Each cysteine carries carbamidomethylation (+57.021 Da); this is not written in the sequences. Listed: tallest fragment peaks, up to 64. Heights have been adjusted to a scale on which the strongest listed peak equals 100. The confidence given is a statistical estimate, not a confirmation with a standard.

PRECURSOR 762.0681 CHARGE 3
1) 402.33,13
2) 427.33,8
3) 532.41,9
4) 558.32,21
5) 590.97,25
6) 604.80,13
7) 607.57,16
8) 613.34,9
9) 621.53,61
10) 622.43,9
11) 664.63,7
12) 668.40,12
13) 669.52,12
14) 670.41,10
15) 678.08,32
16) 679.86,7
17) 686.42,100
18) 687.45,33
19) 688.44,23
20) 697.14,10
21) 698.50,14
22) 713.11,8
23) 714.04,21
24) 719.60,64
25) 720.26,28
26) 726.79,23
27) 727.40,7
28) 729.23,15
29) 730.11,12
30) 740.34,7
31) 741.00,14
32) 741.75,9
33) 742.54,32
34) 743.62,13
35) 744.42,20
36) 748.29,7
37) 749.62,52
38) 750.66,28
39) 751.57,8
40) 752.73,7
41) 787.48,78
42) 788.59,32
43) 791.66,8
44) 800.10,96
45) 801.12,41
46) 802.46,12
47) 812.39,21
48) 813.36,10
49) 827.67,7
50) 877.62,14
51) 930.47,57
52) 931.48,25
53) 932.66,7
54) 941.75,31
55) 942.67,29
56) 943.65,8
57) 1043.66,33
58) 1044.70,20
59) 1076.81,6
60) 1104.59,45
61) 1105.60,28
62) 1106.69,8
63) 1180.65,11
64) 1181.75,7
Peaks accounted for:
402.33 → y4
558.32 → y5 +R
686.42 → y6 +Q
930.47 → y8 +ED
1043.66 → y9 +I
1180.65 → y10 +H
590.97 → y10++
749.62 → y13++ +PGY
827.67 → y15++ +GV
941.75 → y17++ +EV
532.41 → b4
787.48 → b7 +VGV
1104.59 → b10 +PGY
621.53 → b11++ +H
678.08 → b12++ +I
742.54 → b13++ +E
800.10 → b14++ +D
679.86 → b18+++
668.40 → y6-H2O
740.34 → y13-H2O++
613.34 → b5-H2O
687.45 → y6 isotope
788.59 → b7 isotope
931.48 → y8 isotope
1044.70 → y9 isotope
1105.60 → b10 isotope
1181.75 → y10 isotope
Call: RFVEVGVPGYHIEDQRPGTK (99%)
Elemental formula: C102H158N30O30 | Matched intensity: 61% | Source protein: Putative isocitrate lyase subunit A (aceAa, O07718) | Protein positions: 194-213 | Organism: Mycobacterium tuberculosis | Residues the ladder does not order: R1-V3, G6-V7, P8-Y10, P17-G18, T19-K20

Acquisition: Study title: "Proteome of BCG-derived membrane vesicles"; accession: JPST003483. Sample: Mycobacterium tuberculosis variant bovis BCG. Recorded for this sample: strain: BCG; material: membrane vesicles; extract: SDS-PAGE in-gel tryptic digest. The proteins underwent trypsin digestion. The data come from LTQ Orbitrap Velos Pro. Fragment masses are of low resolution, good to about 0.5 m/z.